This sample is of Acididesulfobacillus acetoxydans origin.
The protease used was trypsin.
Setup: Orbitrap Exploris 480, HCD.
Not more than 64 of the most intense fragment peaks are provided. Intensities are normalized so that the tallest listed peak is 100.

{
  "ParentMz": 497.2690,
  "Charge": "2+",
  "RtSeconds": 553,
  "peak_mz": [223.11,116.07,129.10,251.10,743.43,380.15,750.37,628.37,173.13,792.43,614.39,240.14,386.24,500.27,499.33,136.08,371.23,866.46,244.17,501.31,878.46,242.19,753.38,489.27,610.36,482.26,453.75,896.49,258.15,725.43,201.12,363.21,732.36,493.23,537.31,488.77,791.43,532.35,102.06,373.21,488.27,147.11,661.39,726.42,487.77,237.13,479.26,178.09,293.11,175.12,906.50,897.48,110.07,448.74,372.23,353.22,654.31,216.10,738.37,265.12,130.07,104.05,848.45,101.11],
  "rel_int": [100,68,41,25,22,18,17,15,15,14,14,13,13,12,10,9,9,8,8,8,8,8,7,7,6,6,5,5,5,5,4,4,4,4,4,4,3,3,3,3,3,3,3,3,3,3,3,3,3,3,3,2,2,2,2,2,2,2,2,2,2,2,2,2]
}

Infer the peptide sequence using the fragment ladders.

Precursor: m/z 497.2690; charge: 2+; neutral mass: 992.523 Da.

y ladder, read from the C-terminal end, beginning with water plus a proton (19.018):
y1 116.07: +97.05 = P
y2 244.17: +128.10 = K
y3 373.21: +129.04 = E
y4 501.31: +128.10 = K
y5 614.39: +113.08 = L/I
y6 743.43: +129.04 = E
y7 906.50: +163.07 = Y
Whole peptide (MH+) minus the last y ion: 87.03 = S

b ions: N-terminus first, starting mass one proton (1.007):
b2 251.10: +250.09 = tentatively C + F, or S + Y, order unknown
b3 380.15: +129.05 = E
b4 493.23: +113.08 = L/I
b6 750.37: +257.14 = tentatively E + K, or R + T, order unknown
b7 878.46: +128.09 = K
From: last b ion; to: whole peptide (MH+ - H2O); difference: 97.06 = P

SYELKEKP matches; calculated mass 992.518 Da. These steps cannot tell L from I.

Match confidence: 0.99
Peak labels: Imm-K = 101.11; Imm-E = 102.06; y_1+ = 116.07; Imm-Y = 136.08; a_2+ = 223.11; internal-KE-H2O = 240.14; internal-LK = 242.19; y_2+ = 244.17; b_2+ = 251.10; internal-KE = 258.15; internal-YE-CO = 265.12; internal-YE = 293.11; internal-ELK-H2O = 353.22; y_6-H2O++ = 363.21; internal-ELK = 371.23; y_6++ = 372.23; y_3+ = 373.21; b_3+ = 380.15; internal-KEK = 386.24; y_7++ = 453.75; precursor-NH3++ = 488.77; b_4+ = 493.23; internal-LKEK = 499.33; y_4+ = 501.31; y_5+ = 614.39; y_6-H2O+ = 725.43; y_6-NH3+ = 726.42; b_6-H2O+ = 732.36; y_6+ = 743.43; b_6+ = 750.37; b_7+ = 878.46; y_7+ = 906.50